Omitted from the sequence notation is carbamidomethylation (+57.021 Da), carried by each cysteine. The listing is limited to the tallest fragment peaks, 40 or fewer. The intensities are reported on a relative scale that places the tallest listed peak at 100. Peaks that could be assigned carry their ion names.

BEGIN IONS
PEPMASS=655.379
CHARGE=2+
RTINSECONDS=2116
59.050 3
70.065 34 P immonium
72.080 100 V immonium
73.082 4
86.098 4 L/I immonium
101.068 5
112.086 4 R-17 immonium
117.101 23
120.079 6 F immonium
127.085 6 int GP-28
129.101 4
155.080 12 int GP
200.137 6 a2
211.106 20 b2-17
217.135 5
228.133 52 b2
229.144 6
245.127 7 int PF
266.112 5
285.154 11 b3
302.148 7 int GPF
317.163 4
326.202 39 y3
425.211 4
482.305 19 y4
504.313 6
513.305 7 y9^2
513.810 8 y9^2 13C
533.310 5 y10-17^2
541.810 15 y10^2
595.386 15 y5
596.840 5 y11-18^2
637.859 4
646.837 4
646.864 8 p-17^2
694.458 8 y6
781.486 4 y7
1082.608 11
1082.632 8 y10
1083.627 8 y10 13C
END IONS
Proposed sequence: VQGPFSVIRPPL
Estimated probability: 0.99
Modified residues: none
Elemental formula: C62H100N16O15
Theoretical neutral mass: 1308.7554 Da
Share of listed intensity explained: 83%
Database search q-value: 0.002
Protein match: 11S globulin (BOLC7T43205H, A0A3P6EW49)
Protein positions: 278-289
Measured neutral mass: 1308.743 Da
Residues the ladder does not order: V1-Q2, P4-F5, P10-L12

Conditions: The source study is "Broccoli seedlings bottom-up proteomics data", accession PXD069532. Sample origin: Brassica oleracea var. italica. The sample: material: seedlings. The protease used was trypsin. Note that the data were acquired on 6550 iFunnel Q-TOF LC/MS with HCD fragmentation.